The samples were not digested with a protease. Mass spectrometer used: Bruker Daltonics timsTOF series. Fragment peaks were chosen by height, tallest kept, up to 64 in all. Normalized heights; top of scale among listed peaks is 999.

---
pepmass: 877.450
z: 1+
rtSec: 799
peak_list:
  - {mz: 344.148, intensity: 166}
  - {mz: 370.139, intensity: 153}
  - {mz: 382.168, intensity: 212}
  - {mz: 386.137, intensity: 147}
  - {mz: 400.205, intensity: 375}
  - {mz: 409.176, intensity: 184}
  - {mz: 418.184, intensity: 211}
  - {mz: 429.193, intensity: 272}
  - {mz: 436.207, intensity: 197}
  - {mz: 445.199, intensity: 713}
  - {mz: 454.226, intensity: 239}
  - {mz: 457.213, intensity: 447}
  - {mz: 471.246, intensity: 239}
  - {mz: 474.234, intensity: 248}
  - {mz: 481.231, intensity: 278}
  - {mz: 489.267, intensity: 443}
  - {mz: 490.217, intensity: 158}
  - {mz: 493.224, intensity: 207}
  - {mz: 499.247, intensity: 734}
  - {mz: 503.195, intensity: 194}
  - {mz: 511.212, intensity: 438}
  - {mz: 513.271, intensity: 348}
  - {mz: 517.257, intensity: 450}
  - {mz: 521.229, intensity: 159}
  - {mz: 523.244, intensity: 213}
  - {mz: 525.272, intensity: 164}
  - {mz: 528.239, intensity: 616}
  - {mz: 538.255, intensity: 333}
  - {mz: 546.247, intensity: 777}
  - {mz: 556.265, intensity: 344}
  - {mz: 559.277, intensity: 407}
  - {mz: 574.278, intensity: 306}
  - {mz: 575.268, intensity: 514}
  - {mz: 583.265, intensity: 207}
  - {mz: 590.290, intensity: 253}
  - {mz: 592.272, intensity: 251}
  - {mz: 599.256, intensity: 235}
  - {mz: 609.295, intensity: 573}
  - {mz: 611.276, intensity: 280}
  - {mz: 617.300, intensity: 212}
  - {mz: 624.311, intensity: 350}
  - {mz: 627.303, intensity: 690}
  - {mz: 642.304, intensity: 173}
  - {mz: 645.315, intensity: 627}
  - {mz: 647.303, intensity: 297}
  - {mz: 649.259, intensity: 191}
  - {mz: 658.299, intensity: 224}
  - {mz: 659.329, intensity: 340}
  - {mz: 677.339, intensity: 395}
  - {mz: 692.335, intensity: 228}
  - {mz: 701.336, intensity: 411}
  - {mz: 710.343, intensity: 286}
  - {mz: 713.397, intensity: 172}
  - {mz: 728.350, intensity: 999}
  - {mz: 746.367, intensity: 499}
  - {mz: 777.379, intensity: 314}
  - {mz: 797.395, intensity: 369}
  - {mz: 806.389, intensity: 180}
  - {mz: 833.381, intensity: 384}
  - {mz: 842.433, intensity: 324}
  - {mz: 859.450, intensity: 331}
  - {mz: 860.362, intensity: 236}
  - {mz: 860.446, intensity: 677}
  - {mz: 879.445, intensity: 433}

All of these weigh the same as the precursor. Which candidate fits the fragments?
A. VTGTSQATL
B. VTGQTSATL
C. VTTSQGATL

Option C: VTTSQGATL.

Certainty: firm
Fragment assignments: 489.267 (y(5)); 677.339 (y(7)); 517.257 (b(5)); 574.278 (b(6)); 645.315 (b(7)); 746.367 (b(8)); 659.329 (y(7)-18); 499.247 (b(5)-18); 556.265 (b(6)-18); 627.303 (b(7)-18); 728.350 (b(8)-18); 859.450 (precursor-18); 344.148 (SQGA internal); 418.184 (TTSQ internal)